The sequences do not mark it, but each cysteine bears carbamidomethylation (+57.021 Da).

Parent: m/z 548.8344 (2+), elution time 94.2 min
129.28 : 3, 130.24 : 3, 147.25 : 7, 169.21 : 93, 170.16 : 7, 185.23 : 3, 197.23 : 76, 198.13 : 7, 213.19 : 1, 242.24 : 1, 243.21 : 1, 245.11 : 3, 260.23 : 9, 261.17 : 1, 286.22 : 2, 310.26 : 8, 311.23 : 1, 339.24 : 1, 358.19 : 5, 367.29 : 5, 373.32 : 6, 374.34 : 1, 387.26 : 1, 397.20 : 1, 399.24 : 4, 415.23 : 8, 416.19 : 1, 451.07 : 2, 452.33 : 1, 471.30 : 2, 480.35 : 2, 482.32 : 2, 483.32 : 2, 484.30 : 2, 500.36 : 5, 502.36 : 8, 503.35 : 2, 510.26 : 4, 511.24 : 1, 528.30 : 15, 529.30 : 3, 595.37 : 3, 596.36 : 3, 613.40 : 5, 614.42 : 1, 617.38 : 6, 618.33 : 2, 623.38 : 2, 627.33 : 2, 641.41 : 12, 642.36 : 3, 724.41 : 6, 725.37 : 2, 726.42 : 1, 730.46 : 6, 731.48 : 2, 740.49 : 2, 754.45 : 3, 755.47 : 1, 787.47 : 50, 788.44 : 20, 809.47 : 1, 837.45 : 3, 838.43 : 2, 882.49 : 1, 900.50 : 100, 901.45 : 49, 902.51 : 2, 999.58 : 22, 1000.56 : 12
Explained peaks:
147.25	y1
260.23	y2
373.32	y3
502.36	y4
617.38	y5
730.46	y6
787.47	y7
900.50	y8
999.58	y9
500.36	y9++
197.23	b2
310.26	b3
367.29	b4
480.35	b5
595.37	b6
724.41	b7
837.45	b8
169.21	a2
374.34	y3 M+1
503.35	y4 M+1
618.33	y5 M+1
725.37	b7 M+1
731.48	y6 M+1
788.44	y7 M+1
838.43	b8 M+1
901.45	y8 M+1
1000.56	y9 M+1
Best hit: PVIGLDEILK
Estimated confidence: 0.99
Elemental formula: C51H89N11O15
Theoretical neutral mass: 1095.6540 Da
Error: +0.3 ppm
Intensity explained: 80%
Bond coverage: 9 of 9
Source protein: Sarcoplasmic/endoplasmic reticulum calcium ATPase 1 (ATP2A1, O14983)
Observed mass: 1095.654 Da
Specificity: one end was not made by the enzyme

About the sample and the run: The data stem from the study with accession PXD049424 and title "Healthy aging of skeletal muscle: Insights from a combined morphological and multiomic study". The sample analysed here came from Homo sapiens. Recorded for this sample: material: skeletal muscle biopsy; clinical group: healthy (no neuromuscular disorder); extract: whole tissue protein lysate, tryptic digest. The peptides come from proteins digested with trypsin. Acquisition: HCD on Orbitrap Fusion Lumos. Fragment masses are of low resolution, good to about 0.5 m/z.